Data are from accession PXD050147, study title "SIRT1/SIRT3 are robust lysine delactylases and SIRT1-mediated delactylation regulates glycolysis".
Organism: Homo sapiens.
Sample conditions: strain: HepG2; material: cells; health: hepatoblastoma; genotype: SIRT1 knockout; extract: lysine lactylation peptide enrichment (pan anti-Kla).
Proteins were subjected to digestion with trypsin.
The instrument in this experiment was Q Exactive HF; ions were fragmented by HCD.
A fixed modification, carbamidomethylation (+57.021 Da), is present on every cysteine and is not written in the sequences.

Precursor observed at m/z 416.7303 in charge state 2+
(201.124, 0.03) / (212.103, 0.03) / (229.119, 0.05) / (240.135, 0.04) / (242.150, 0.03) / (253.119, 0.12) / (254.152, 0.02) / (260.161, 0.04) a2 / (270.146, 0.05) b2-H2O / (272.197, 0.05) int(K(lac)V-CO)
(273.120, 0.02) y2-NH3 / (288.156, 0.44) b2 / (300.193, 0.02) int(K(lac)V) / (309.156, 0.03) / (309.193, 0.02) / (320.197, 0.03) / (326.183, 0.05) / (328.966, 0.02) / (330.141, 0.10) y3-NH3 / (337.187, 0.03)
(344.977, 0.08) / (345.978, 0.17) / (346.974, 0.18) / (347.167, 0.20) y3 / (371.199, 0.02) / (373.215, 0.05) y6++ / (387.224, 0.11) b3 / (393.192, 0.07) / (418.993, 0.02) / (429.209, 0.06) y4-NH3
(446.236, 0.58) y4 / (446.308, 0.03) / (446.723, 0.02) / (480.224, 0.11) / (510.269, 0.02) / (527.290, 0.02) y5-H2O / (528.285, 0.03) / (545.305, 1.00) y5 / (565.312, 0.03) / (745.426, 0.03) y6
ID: SK(lac)VVGDR (75%)